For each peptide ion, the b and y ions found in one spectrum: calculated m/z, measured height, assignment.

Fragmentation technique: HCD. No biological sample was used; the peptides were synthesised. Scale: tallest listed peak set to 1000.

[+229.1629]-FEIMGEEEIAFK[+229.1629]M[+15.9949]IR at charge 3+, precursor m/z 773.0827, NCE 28
BEGIN PEAKS
• 175.119=667 y1
• 377.239=667 b1
• 506.281=667 b2
• 562.347=1000 y7^2
• 619.365=333 b3
• 626.868=333 y8^2
• 691.389=667 y9^2
• 750.406=667 b4
• 784.421=333 y11^2
• 936.470=333 b6
• 971.005=333 y14^2
• 1065.512=333 b7
• 1072.065=333 b14^2
• 1194.555=333 b8
END PEAKS

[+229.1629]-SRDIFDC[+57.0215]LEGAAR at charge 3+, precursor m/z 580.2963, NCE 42
BEGIN PEAKS
• 175.119=600 y1
• 237.155=110 b2^2
• 246.156=120 y2
• 294.669=650 b3^2
• 317.202=70 b1
• 351.211=50 b4^2
• 374.215=580 y4
• 424.745=90 b5^2
• 473.303=10 b2
• 482.258=1000 b6^2
• 503.257=410 y5
• 562.274=390 b7^2
• 588.330=80 b3
• 616.341=210 y6
• 618.816=120 b8^2
• 683.337=160 b9^2
• 701.414=20 b4
• 711.843=240 y12^2
• 747.366=40 b11^2
• 776.372=450 y7
• 782.885=40 b12^2
• 848.483=20 b5
• 891.399=170 y8
• 963.510=100 b6
• 1038.467=110 y9
• 1123.540=20 b7
• 1151.551=50 y10
• 1266.578=40 y11
END PEAKS

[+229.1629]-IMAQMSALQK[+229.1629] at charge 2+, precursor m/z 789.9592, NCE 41
BEGIN PEAKS
• 343.254=1000 b1
• 376.276=540 y1
• 388.247=20 y5^2
• 474.295=660 b2
• 504.334=340 y2
• 545.332=490 b3
• 617.418=230 y3
• 673.390=570 b4
• 688.456=140 y4
• 775.488=230 y5
• 804.431=230 b5
• 891.463=310 b6
• 906.528=140 y6
• 962.500=200 b7
• 1034.587=60 y7
• 1075.584=90 b8
• 1105.624=70 y8
• 1203.643=30 b9
• 1236.664=80 y9
END PEAKS

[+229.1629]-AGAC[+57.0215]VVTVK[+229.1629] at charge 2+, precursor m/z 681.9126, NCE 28
BEGIN PEAKS
• 301.207=550 b1
• 358.229=190 b2
• 376.276=1000 y1
• 429.266=440 b3
• 475.344=310 y2
• 576.392=580 y3
• 675.460=620 y4
• 688.365=550 b5
• 774.529=170 y5
• 787.433=560 b6
• 888.481=290 b7
• 934.559=260 y6
• 987.549=370 b8
• 1062.618=370 y8
END PEAKS

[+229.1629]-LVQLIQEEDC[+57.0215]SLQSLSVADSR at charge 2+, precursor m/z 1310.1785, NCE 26
BEGIN PEAKS
• 175.119=60 y1
• 262.151=1000 y2
• 343.254=170 b1
• 377.178=110 y3
• 442.323=220 b2
• 448.215=210 y4
• 547.283=80 y5
• 570.381=200 b3
• 634.315=330 y6
• 683.465=260 b4
• 747.400=80 y7
• 796.549=380 b5
• 834.432=180 y8
• 924.608=180 b6
• 962.490=110 y9
• 1053.651=130 b7
• 1075.574=40 y10
• 1139.055=40 y20^2
• 1162.606=70 y11
• 1182.693=80 b8
• 1297.720=240 b9
• 1322.637=250 y12
• 1437.664=40 y13
• 1695.749=40 y15
• 1936.892=40 y17
END PEAKS